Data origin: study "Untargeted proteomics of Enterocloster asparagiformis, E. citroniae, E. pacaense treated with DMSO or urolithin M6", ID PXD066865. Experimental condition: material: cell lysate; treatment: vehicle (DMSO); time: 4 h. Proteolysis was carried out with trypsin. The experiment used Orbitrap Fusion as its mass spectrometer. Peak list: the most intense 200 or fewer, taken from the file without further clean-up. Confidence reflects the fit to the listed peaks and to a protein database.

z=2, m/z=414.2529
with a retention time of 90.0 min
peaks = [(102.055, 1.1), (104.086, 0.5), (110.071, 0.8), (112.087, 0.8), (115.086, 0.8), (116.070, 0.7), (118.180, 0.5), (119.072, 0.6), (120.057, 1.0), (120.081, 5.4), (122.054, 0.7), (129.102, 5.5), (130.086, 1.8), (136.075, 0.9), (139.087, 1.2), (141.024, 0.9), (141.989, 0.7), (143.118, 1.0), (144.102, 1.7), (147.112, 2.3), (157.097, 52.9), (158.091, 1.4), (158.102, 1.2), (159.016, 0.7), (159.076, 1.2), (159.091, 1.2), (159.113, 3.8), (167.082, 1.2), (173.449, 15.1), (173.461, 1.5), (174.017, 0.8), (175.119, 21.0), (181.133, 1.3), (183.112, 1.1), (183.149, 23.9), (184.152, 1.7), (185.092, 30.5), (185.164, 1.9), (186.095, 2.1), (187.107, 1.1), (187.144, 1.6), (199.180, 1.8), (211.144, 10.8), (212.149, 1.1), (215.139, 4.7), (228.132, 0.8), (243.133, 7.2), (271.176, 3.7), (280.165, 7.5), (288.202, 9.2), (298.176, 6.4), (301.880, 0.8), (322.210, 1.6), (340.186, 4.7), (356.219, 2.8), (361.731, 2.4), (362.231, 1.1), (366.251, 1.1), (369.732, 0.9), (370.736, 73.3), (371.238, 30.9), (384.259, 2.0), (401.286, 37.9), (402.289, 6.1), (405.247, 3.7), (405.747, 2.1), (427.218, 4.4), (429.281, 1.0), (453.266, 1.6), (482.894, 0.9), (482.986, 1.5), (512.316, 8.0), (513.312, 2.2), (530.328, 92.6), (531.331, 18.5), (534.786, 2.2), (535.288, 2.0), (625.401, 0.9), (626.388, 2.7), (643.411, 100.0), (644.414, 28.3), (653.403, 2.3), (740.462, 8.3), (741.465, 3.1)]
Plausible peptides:
* SPLELLR | very likely, 95%
Molecular formula: C37H66N10O11
Calculated monoisotopic mass: 826.4913 Da
Precursor error: -0.0 ppm
Intensity explained: 89%
Backbone bonds with an ion: 6 of 6
Observed mass: 826.491 Da
Peak assignments: y5 (643.411) | y4 (530.328) | y6++ (370.736) | a2 (157.097) | y3 (401.286) | y6++ iso1 (371.238) | b2 (185.092) | y5 iso1 (644.414) | internal PL-CO (183.149) | y1 (175.119) | y4 iso1 (531.331) | internal PL (211.144) | y2 (288.202) | y6 (740.462) | y4-H2O (512.316) | b3-H2O (280.165) | internal LE (243.133) | b3 (298.176) | y3 iso1 (402.289) | internal PLE (340.186) | internal LE-CO (215.139) | b4 (427.218) | y2-NH3 (271.176) | precursor-H2O++ (405.247) | y6 iso1 (741.465) | internal LEL (356.219) | y5-NH3 (626.388) | y6-H2O++ (361.731) | b2 iso1 (186.095) | precursor-H2O++ iso1 (405.747) | y3-NH3 (384.259) | internal PL-CO iso1 (184.152) | y5++ (322.210) | internal PLEL (453.266) | y1-NH3 (158.091) | a2 iso1 (158.102) | b2-H2O (167.082) | internal PL iso1 (212.149) | y6-H2O++ iso1 (362.231) | E immonium (102.055) | y5-H2O (625.401) | R-NH3 immonium (112.087)